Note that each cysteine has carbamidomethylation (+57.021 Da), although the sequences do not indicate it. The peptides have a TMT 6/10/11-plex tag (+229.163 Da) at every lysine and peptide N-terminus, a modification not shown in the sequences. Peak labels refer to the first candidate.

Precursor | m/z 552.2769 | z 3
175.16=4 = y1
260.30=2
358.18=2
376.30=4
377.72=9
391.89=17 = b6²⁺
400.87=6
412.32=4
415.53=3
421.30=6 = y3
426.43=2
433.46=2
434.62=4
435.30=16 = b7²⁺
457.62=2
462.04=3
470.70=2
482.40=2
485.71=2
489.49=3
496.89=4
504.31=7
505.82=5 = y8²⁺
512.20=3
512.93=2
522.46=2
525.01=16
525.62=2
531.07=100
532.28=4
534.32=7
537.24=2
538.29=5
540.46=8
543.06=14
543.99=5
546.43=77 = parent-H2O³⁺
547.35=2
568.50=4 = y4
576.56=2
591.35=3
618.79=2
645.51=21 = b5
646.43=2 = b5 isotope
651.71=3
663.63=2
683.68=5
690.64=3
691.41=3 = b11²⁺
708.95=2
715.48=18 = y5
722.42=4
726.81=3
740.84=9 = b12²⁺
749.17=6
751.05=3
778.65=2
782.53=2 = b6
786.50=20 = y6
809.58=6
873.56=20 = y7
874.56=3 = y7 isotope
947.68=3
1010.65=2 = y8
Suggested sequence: GGVSDHSAFM(+15.99)FVR [firm, 99%]
Chemical formula: C70[13C]4H112N19[15N]O21S
Share of listed intensity explained: 45%
Backbone bonds with an ion: 8 of 12
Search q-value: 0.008
Taxon: Mus musculus
Stretches of unproven order: G1-D5

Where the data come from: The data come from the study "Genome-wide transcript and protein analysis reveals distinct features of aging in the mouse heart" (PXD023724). Biological source: Mus musculus. Conditions of this sample: strain: Diversity Outbred; material: heart; mixed in run: 10 mice of ages 6, 12 and 18 months, both sexes. Peptides were produced with trypsin as the protease. Data were collected with CID fragmentation on Orbitrap Fusion. The fragment scans are low resolution (about ±0.5 m/z).